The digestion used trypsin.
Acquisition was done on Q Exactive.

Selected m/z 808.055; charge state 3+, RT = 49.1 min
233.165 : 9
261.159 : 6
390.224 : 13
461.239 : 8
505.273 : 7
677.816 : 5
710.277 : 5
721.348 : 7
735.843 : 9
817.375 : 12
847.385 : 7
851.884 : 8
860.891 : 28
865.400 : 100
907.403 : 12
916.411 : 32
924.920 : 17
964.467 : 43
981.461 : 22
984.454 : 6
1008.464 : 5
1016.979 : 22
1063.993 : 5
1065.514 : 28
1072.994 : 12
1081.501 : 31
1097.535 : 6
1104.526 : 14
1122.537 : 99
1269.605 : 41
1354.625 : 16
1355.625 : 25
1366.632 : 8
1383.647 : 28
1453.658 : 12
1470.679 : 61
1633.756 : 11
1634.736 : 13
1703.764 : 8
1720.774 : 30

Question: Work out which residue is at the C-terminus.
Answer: The residue is arginine (R).

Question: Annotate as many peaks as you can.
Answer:
| m/z | ion |
|---|---|
| 505.273 | y4 |
| 721.348 | y6 +TD |
| 865.400 | y8 +GS |
| 964.467 | y9 +V |
| 1065.514 | y10 +T |
| 1122.537 | y11 +G |
| 1269.605 | y12 +F |
| 1383.647 | y13 +N |
| 1470.679 | y14 +S |
| 735.843 | y14++ |
| 1633.756 | y15 +Y |
| 817.375 | y15++ |
| 1720.774 | y16 +S |
| 860.891 | y16++ |
| 924.920 | y17++ +Q |
| 981.461 | y18++ +L |
| 1016.979 | y19++ +A |
| 1081.501 | y20++ +E |
| 261.159 | b2 +FL |
| 461.239 | b4 +EA |
| 847.385 | y8-H2O |
| 1104.526 | y11-H2O |
| 1366.632 | y13-NH3 |
| 1453.658 | y14-NH3 |
| 851.884 | y16-H2O++ |
| 916.411 | y17-NH3++ |
| 1008.464 | y19-NH3++ |
| 1072.994 | y20-NH3++ |
| 233.165 | a2 |

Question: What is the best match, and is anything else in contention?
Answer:
#1 FLEALQSYSNFGTVGSTDDSKR (almost certain)

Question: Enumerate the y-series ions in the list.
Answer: y4, y6, y8, y9, y10, y11, y12, y13, y14, y15, y16, y17, y18, y19 and y20.

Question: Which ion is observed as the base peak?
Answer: m/z 865.400 is due to y8, that is, the last 8 residues (GSTDDSKR), charge 1+.